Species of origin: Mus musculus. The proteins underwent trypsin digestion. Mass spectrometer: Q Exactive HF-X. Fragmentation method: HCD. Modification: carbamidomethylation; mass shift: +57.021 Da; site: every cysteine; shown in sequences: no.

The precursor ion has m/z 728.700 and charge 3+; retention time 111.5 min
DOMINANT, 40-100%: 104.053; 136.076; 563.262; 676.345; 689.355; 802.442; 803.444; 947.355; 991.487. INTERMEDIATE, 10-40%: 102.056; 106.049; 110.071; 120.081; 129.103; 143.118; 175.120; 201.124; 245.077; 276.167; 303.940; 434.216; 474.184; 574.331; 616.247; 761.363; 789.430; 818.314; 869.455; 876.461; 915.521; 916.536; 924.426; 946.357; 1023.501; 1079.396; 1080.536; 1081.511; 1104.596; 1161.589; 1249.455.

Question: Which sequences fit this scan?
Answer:
1. KAPMEFGYVGIDSILEQMR - 0.99

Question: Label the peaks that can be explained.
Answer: y5 at 676.35; y4 at 563.26; Imm-M at 104.05; y8 at 991.49; Imm-Y at 136.08; Imm-F at 120.08; b8 at 924.43; Imm-E at 102.06; b10 at 1080.54; y1 at 175.12; y7 at 876.46; y6 at 789.43; y3 at 434.22; internal-SI at 201.12; b9 at 1023.50; y10 at 1161.59; b7 at 761.36

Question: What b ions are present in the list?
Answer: b7, b8, b9 and b10.

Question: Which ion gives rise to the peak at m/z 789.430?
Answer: The peak at m/z 789.430 belongs to y6, i.e. the last 6 residues (ILEQMR), charge 1+.

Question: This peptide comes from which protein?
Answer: Septin-9 (Septin9, Q80UG5), residues 269 to 287.